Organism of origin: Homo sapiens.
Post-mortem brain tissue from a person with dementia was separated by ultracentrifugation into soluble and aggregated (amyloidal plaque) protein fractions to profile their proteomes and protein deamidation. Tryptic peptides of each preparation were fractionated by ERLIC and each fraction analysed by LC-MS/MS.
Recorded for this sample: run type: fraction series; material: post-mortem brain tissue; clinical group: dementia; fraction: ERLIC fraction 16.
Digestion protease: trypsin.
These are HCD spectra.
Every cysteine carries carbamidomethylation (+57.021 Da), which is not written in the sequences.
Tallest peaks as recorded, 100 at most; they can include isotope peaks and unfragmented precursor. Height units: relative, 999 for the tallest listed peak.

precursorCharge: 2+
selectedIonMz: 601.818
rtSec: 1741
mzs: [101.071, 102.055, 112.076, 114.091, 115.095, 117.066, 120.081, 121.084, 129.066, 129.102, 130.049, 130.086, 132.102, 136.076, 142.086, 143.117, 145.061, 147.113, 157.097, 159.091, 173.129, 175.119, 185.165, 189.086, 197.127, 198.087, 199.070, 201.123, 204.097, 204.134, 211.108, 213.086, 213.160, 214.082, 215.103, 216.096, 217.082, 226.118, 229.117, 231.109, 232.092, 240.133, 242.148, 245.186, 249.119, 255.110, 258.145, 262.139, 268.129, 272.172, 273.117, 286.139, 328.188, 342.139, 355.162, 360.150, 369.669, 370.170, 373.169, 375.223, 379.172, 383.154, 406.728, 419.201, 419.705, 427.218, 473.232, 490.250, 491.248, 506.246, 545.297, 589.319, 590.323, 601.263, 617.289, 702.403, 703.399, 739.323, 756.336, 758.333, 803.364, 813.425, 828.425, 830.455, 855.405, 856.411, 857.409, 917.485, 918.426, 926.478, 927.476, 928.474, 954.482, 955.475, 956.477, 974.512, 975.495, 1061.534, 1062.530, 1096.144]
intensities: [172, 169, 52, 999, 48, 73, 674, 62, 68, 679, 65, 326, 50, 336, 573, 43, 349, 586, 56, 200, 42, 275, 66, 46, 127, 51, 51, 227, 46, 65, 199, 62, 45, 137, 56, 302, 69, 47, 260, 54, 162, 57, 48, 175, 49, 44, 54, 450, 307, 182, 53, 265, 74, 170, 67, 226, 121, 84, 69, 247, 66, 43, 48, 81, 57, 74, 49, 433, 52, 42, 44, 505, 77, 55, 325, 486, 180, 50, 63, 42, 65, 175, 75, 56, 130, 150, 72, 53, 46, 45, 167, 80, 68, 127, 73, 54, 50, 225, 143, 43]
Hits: {"[+42.0106]-VSGSQIVDIDK": "99%"}
Mods: acetylation on the N-terminus; Chemical formula: C51H87N13O20; Intensity explained: 62%; Bond coverage: 10 of 10; Species: Homo sapiens; Order taken from the database: none
Peak assignments:
- 147.11: y1
- 262.14: y2
- 375.22: y3
- 490.25: y4
- 589.32: y5
- 702.40: y6
- 830.46: y7
- 917.49: y8
- 974.51: y9
- 1061.53: y10
- 142.09: b1
- 229.12: b2
- 286.14: b3
- 373.17: b4
- 129.10: y1-18
- 130.09: y1-17
- 813.43: y7-17
- 406.73: y7-18^2+
- 211.11: b2-18
- 268.13: b3-18
- 355.16: b4-18
- 114.09: a1
- 201.12: a2
- 258.15: a3
- 117.07: SG-28 internal
- 145.06: SG internal
- 185.17: IV-28 internal
- 198.09: SQ-18 internal
- 213.16: IV internal
- 214.08: SGS-18 internal
- 215.10: VD internal
- 216.10: SQ internal
- 232.09: SGS internal
- 242.15: QI internal
- 255.11: GSQ-18 internal
- 273.12: GSQ internal
- 328.19: IVD internal
- 360.15: SGSQ internal
- 101.07: Imm-Q
- 115.10: a1 13C
- 590.32: y5 13C
- 1062.53: y10 13C